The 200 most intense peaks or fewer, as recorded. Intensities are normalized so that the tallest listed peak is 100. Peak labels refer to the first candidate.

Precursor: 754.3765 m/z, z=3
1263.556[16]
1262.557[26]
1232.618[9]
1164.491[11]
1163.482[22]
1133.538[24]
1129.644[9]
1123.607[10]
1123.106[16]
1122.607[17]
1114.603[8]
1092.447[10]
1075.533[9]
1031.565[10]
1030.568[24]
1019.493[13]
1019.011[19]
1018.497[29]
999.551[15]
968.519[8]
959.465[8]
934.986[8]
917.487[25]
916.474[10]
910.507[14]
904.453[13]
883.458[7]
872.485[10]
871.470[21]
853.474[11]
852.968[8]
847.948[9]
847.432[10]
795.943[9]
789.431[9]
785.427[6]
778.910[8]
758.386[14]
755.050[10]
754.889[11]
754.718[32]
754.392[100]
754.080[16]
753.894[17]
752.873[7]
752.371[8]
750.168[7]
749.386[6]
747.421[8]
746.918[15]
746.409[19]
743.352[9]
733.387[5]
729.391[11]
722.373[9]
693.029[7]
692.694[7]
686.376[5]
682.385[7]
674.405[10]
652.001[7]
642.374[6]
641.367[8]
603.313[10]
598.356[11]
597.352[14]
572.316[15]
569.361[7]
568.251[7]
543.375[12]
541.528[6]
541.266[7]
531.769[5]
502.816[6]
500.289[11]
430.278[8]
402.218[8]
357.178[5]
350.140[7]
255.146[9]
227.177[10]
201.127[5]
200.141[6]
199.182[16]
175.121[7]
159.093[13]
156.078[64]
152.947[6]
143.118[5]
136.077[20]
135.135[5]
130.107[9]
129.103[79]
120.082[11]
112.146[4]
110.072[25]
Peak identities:
y1 +H 156.078
y2 +V 255.146
y3 +F 402.218
y5 +GI 572.316
y7 +AD 758.386
y8 +I 871.470
y9 +K 999.551
y9^2 500.289
y13^2 686.376
y15^2 +NA 778.910
y16^2 +H 847.432
b3 +ADY 350.140
b5 +FA 568.251
b10 1092.447
b11 +A 1163.482
b12 +V 1262.557
b14^2 +KI 752.371
y8-H2O 853.474
b14-H2O^2 743.352
IADG internal 357.178
H immonium 110.072
F immonium 120.082
Y immonium 136.077
b14^2+i 752.873
b11+i 1164.491
b12+i 1263.556
Assignment: ADYFAHNASDAVKIADGIFVH - 99%
Modified residues: none; Monoisotopic mass: 2260.0913 Da; Mass error: +7.2 ppm; Explained intensity: 29%; Organism: Acididesulfobacillus acetoxydans; Measured neutral mass: 2260.108 Da

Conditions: Organism of origin: Acididesulfobacillus acetoxydans. Sample details: strain: DSM 29876; material: cells; medium: anoxic basal medium with glycerol and yeast extract; time: mid-exponential phase; treatment: sulfate as electron acceptor (20 mM sulfate). Proteolysis: trypsin. Fragment spectra were generated by HCD and measured on Orbitrap Exploris 480.